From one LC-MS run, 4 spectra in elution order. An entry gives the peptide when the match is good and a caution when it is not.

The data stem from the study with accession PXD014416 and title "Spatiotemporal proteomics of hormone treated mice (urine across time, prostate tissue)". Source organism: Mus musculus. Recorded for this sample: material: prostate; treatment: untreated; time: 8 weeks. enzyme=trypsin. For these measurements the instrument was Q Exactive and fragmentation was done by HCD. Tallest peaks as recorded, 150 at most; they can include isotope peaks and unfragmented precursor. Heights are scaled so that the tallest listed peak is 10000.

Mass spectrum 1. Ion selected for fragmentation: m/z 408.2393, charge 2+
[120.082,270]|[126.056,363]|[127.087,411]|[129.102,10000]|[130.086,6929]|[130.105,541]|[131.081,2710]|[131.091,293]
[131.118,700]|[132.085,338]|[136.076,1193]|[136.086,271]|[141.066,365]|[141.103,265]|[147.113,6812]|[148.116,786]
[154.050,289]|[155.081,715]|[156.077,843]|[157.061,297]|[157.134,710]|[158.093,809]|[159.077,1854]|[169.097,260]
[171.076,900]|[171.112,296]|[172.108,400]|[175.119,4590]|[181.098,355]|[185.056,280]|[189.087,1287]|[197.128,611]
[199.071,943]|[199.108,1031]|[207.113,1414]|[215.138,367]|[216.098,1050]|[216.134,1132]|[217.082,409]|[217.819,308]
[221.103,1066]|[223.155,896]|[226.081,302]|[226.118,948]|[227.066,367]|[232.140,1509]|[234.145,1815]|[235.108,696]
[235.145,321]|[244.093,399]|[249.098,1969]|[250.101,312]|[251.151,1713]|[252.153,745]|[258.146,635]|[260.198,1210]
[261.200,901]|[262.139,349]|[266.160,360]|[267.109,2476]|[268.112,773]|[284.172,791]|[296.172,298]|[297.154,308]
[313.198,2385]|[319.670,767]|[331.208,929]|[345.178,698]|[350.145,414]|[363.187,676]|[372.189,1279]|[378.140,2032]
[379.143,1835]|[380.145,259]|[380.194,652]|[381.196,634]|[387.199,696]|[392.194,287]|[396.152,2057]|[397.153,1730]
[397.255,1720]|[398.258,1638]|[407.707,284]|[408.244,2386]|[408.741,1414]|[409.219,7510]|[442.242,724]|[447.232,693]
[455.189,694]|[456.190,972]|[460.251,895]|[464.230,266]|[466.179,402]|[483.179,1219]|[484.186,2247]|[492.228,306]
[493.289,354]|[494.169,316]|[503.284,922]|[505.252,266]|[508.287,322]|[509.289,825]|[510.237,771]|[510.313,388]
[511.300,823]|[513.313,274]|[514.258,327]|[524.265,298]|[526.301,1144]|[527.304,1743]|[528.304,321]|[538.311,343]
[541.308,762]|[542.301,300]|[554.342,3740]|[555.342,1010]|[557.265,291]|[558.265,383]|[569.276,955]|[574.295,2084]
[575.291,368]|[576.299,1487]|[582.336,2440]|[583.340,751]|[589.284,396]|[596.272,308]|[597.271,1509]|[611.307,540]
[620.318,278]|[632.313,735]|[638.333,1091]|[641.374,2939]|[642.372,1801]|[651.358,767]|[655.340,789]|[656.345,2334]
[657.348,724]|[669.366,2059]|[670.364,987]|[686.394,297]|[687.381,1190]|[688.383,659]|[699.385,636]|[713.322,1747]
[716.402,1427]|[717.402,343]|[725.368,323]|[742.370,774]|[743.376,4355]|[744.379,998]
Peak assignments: 129.102 is y1-H2O | 130.086 is y1-NH3 | 130.105 is y1-H2O isotope | 131.091 is y1-NH3 isotope | 147.113 is y1 | 148.116 is y1 isotope | 216.134 is y2-H2O | 234.145 is y2 | 258.146 is b2 | 408.244 is p++ | 493.289 is b4-H2O | 511.300 is b4 | 541.308 is y5-NH3 | 554.342 is a5 | 555.342 is a5 isotope | 582.336 is b5 | 583.340 is b5 isotope | 641.374 is a6 | 642.372 is a6 isotope | 651.358 is b6-H2O | 669.366 is b6 | 670.364 is b6 isotope | 687.381 is y6 | 688.383 is y6 isotope
Peptide: KEPRASK, more likely than not or VGRPTASK, less likely
The fragments do not clearly separate these candidates.
Precursor neutral mass: 814.464 Da
Likely co-fragmented peptide: ASEEHLK, 2+, precursor 407.21. Ions: 159.077 is b2 | 260.198 is y2 | 397.255 is y3 | 526.301 is y4 | 655.340 is y5 | 742.370 is y6

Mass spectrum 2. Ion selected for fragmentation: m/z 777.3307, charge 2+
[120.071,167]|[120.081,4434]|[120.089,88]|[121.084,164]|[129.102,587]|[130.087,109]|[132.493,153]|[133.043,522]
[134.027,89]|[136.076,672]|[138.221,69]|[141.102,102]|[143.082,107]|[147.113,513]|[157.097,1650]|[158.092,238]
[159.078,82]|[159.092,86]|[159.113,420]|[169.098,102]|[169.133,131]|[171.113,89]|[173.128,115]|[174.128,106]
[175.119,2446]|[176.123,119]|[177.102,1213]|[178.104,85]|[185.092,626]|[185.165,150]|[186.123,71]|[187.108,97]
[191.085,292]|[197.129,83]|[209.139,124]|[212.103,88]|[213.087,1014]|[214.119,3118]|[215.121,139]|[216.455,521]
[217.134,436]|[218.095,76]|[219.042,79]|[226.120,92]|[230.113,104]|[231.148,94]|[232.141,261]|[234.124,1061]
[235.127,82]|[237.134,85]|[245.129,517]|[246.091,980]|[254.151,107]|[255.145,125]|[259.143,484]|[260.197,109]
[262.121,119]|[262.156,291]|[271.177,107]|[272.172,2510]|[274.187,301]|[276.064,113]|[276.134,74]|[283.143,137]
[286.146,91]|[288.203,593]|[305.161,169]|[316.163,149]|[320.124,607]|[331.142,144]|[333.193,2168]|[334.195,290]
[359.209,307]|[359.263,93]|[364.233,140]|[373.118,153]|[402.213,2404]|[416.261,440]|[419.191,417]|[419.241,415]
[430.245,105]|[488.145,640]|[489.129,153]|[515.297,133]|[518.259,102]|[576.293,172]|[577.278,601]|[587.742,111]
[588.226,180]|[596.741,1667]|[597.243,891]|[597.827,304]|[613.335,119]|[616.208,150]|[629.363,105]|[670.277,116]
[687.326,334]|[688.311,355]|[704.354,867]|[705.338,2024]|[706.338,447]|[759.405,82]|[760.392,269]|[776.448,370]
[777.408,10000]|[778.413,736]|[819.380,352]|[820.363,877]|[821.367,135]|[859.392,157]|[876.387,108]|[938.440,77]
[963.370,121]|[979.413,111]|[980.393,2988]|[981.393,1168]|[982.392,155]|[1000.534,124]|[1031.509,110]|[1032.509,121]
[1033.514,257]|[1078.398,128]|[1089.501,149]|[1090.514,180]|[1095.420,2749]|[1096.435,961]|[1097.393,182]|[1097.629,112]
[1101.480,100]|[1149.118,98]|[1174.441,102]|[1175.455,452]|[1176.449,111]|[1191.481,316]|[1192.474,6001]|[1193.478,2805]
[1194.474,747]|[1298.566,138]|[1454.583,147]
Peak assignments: -
Peptide: no peptide assigned
Precursor neutral mass: 1552.647 Da

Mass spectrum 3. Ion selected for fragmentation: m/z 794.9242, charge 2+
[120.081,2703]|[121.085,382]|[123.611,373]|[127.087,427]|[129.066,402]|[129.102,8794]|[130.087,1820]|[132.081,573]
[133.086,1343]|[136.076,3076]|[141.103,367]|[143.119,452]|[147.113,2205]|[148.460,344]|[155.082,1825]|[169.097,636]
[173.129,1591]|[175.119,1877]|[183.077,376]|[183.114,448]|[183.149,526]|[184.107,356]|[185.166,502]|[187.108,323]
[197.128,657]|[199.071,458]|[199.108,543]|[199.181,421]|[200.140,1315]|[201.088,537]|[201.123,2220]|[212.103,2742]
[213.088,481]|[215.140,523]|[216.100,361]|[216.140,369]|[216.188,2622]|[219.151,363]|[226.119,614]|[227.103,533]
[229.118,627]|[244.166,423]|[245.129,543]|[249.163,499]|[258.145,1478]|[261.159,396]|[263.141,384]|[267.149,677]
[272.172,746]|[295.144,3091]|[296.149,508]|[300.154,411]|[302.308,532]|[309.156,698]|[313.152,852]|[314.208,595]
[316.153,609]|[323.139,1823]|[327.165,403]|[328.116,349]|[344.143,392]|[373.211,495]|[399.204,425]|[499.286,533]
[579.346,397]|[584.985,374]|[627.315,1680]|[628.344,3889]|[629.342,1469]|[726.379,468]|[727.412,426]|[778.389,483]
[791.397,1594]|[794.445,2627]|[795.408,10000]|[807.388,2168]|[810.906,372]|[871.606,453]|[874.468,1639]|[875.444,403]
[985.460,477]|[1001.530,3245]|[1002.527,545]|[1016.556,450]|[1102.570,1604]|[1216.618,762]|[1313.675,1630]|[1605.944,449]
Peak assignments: 120.081 is F immonium | 121.085 is F immonium isotope | 129.102 is y1-H2O | 130.087 is y1-NH3 | 147.113 is y1 | 258.145 is y2-H2O | 791.397 is y7 | 1001.530 is y9 | 1002.527 is y9 isotope | 1102.570 is y10 | 1216.618 is y11 | 1313.675 is b12
Peptide: FKPNTPIGMLDVEK, highly likely
PTMs: none
Monoisotopic mass: 1587.8331 Da
Precursor neutral mass: 1587.834 Da

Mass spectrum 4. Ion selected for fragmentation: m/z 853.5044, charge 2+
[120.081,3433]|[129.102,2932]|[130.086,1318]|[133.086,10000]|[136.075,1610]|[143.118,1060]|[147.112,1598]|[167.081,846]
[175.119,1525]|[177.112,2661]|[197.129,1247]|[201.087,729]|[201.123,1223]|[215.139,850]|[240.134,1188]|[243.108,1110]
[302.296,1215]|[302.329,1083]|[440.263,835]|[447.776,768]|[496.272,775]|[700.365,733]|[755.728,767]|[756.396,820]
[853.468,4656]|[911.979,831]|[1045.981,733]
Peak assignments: -
Peptide: unassigned
Precursor neutral mass: 1704.994 Da